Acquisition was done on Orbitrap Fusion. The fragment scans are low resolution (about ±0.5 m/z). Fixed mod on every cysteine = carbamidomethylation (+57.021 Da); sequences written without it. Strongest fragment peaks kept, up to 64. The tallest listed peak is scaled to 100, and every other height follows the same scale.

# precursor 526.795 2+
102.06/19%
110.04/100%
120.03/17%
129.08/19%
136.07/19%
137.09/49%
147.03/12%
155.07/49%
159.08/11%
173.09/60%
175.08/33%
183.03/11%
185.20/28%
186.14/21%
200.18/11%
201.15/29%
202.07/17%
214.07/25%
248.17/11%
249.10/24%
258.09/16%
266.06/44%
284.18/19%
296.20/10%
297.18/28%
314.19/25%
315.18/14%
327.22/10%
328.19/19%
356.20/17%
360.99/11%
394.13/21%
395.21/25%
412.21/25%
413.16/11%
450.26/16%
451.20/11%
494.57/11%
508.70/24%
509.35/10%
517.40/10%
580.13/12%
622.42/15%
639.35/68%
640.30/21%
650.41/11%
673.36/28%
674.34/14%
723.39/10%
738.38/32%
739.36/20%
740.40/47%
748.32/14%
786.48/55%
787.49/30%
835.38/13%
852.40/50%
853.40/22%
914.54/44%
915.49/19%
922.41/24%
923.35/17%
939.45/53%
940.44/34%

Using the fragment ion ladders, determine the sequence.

From precursor m/z 526.795 and charge 2+, the neutral mass comes to 1051.575 Da.

y series from the C-terminal end, starting value H2O + H+ (19.018):
y? 155.07: +136.05 = residues left unassigned
y? 284.18: +129.11 = E
y? 412.21: +128.03 = K/Q
y? 639.35: +227.14 = possibly A + R, or K/Q + V, or L/I + N (order not shown)
y? 738.38: +99.03 = V
y? 852.40: +114.02 = N
y? 939.45: +87.05 = S
Subtracting the last y ion from MH+: 113.13 = L/I

Putting the steps together: LSNV(227.14 Da)(K/Q)E(136.05 Da). This is not a full sequence. Read L as L or I.

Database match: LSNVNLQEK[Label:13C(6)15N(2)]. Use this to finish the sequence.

NL accounts for the 227.14 gap (calc. 227.127).
K[Label:13C(6)15N(2)] accounts for the 136.05 gap (calc. 136.109).
The whole peptide comes to 1051.575 Da, against 1051.575 measured.

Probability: 99%
Explained peaks:
y1-H2O+ 137.09
y1+ 155.07
a2+ 173.09
b2-H2O+ 183.03
b2+ 201.15
y2+ 284.18
b3-H2O+ 297.18
y3-H2O+ 394.13
y3-NH3+ 395.21
y3+ 412.21
y5+ 639.35
y5+ iso1 640.30
y6+ 738.38
y7-NH3+ 835.38
y7+ 852.40
y7+ iso1 853.40
y8-NH3+ 922.41
y8-NH3+ iso1 923.35
y8+ 939.45
y8+ iso1 940.44